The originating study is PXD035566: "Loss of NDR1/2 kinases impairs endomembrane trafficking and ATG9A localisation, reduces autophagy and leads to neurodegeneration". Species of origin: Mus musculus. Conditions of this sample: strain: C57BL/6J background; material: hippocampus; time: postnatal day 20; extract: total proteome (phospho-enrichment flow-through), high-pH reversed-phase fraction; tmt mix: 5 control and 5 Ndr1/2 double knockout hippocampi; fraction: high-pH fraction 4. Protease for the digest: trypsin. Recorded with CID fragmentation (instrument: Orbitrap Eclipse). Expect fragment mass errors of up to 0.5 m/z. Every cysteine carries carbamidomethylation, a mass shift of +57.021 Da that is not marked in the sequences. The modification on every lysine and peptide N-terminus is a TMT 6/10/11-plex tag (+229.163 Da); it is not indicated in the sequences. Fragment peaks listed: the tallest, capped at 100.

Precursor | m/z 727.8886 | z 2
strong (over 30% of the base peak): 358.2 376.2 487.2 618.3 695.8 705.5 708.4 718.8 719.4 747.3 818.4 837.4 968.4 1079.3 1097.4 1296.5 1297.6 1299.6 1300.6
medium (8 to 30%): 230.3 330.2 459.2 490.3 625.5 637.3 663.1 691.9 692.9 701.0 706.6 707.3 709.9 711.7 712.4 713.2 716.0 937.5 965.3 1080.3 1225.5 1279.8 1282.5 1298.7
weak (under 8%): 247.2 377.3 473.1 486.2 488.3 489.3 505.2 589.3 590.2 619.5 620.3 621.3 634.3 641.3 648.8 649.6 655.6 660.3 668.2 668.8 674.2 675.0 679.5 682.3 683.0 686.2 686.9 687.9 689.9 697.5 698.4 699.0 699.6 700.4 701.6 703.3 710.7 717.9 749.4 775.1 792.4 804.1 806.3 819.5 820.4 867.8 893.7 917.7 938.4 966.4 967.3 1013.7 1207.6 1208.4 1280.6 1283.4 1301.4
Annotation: 376.2 y1+, 490.3 y2+, 637.3 y3+, 708.4 y4+, 837.4 y5+, 968.4 y6+, 1097.4 y7+, 358.2 b1+, 487.2 b2+, 618.3 b3+, 747.3 b4+, 818.4 b5+, 965.3 b6+, 1079.3 b7+, 330.2 a1+, 459.2 a2+, 590.2 a3+, 718.8 parent-H2O++, 377.3 y1+ isotope, 488.3 b2+ isotope, 966.4 b6+ isotope, 1080.3 b7+ isotope
Call: QEMEAFNK
Probability: 99%
PTMs: only the fixed ones | Monoisotopic mass: 1453.7641 Da | Matched intensity: 50% | Protein: Spectrin beta chain (Sptbn2, Q68FG2) | Position in protein: 2229-2236 | Observed mass: 1453.763 Da | Order not shown by the fragments: none